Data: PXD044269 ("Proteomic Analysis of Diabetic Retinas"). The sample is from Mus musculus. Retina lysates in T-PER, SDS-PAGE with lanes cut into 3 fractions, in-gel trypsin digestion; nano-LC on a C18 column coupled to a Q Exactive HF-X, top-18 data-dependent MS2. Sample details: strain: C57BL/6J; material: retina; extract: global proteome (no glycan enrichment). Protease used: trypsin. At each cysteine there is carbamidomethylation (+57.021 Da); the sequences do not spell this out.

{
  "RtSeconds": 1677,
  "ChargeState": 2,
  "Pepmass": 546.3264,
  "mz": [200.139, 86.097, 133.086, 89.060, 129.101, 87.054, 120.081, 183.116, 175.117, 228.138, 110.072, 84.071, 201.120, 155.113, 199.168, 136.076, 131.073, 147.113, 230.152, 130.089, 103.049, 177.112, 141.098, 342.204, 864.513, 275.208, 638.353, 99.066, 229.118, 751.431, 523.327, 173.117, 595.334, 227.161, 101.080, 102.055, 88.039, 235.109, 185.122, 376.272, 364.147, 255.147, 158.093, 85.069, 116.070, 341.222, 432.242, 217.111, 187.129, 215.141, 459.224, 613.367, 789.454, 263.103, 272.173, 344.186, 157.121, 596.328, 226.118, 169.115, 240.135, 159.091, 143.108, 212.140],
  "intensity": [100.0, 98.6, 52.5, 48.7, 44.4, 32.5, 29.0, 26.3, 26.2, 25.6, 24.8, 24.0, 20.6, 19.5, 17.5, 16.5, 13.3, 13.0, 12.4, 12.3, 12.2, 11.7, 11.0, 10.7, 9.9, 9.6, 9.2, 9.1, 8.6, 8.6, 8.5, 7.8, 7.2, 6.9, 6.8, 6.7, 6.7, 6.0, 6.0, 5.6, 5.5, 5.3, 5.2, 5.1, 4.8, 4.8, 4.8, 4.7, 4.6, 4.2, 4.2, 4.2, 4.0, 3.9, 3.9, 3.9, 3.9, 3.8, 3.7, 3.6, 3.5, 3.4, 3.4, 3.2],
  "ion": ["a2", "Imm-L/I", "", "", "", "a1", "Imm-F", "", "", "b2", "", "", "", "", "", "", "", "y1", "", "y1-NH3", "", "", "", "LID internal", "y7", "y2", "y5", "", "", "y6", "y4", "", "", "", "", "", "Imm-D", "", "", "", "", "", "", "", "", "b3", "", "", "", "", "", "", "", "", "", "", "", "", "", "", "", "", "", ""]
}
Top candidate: NILIDFTKK
Conf.: very high, 99%
Modifications: none | Chemical formula: C51H86N12O14 | Theoretical neutral mass: 1090.6386 Da | Mass error: -0.4 ppm | Cleavages seen: 6 of 8 | Source protein: Hexokinase-1 (Hk1, P17710) | Protein positions: 812-820 | Organism: Mus musculus | Measured neutral mass: 1090.638 Da